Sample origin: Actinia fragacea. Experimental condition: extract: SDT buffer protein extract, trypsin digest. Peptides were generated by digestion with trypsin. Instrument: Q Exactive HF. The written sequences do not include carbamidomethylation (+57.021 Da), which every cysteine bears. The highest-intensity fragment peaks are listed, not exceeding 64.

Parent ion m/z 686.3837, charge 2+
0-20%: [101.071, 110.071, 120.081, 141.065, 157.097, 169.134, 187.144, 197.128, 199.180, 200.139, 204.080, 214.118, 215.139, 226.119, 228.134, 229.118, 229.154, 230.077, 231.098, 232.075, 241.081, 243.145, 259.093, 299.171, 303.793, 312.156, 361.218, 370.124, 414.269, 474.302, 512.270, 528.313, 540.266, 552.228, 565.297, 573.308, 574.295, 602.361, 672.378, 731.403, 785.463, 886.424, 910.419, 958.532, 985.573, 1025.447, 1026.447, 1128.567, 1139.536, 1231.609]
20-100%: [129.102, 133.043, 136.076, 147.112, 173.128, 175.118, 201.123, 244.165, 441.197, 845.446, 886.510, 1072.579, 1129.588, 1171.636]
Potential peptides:
1. TVVNLNEQISVR | secure, 99%
Molecular formula: C58H102N18O20; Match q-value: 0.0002; Protein: Major antigen-like (LOC116302482, A0A6P8ILJ0); Observed mass: 1370.753 Da; Residues the ladder does not order: T1-V2, S10-V11
Interpreted peaks: 175.118 [y1], 361.218 [y3], 474.302 [y4], 602.361 [y5], 731.403 [y6], 845.446 [y7], 958.532 [y8], 1072.579 [y9], 1171.636 [y10], 201.123 [b2], 173.128 [a2], 101.071 [imm(Q)]
Probably mixed in: KNPEDFLGGGLPK (2+, m/z 686.37): 147.112 [y1], 243.145 [b2], 244.165 [y2], 414.269 [y4], 528.313 [y6], 1128.567 [b11], 1129.588 [y11]